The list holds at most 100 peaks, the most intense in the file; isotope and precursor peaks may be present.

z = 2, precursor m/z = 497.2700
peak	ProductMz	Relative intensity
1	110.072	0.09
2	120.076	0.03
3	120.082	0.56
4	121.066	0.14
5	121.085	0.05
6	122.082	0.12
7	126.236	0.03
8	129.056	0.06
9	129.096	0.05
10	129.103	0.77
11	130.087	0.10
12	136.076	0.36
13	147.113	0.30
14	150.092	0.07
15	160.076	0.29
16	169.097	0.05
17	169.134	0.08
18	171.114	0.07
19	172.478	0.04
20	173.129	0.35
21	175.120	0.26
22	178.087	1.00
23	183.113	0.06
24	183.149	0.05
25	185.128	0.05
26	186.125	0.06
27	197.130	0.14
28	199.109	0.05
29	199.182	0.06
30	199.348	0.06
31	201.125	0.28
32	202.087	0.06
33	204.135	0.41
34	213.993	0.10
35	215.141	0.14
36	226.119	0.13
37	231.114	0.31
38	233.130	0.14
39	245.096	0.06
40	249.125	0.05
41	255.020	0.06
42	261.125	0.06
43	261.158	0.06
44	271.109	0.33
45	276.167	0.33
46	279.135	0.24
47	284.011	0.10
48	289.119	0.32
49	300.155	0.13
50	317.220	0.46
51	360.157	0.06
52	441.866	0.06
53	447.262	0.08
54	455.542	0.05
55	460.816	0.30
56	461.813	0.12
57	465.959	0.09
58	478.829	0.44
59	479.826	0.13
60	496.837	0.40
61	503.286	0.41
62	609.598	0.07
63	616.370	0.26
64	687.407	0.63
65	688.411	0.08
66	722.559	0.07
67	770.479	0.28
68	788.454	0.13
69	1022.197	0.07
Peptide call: [+42.0106]-YTAIGELGK
Reliability: confident, 99%
Elemental formula: C45H72N10O15
Measured neutral mass: 992.525 Da
Annotated peaks: 147.113: y1 | 204.135: y2 | 317.220: y3 | 503.286: y5 | 616.370: y6 | 687.407: y7 | 788.454: y8 | 129.103: y1-H2O | 130.087: y1-NH3 | 186.125: y2-H2O | 289.119: b2-H2O | 360.157: b3-H2O | 178.087: a1 | 279.135: a2 | 300.155: IGE internal | 136.076: Imm-Y | 688.411: y7 13C

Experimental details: The biological material was derived from Homo sapiens. Peptides were generated by digestion with trypsin. MS/MS fragmentation: HCD.